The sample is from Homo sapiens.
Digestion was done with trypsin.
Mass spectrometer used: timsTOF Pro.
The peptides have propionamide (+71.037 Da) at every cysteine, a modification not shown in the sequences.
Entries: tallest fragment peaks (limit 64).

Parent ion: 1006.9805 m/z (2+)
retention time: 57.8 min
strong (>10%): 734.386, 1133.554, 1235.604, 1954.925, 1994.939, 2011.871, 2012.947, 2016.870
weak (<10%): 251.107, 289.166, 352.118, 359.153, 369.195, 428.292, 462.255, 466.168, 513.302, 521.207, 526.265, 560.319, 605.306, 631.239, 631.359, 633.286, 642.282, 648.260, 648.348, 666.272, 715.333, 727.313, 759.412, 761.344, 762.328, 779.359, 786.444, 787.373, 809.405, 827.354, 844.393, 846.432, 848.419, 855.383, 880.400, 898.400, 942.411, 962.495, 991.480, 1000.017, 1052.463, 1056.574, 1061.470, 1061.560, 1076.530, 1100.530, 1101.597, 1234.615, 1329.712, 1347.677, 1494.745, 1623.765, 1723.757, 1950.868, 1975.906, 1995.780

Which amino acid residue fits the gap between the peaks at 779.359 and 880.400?
A gap of 101.041 fits threonine (T), residue mass 101.048.

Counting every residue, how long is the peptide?
Peptide length = 19 residues.

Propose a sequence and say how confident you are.
QSESSFITGDINSSASLNR
Estimated confidence: 0.99

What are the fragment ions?
289.166 = y2, 560.319 = y5, 648.260 = b6-H2O, 666.272 = b6, 734.386 = y7, 761.344 = b7-H2O, 762.328 = b7-NH3, 779.359 = b7, 848.419 = y8, 880.400 = b8, 1052.463 = b10, 1076.530 = y10, 1133.554 = y11, 1234.615 = y12, 1347.677 = y13, 1494.745 = y14, 2012.947 = parent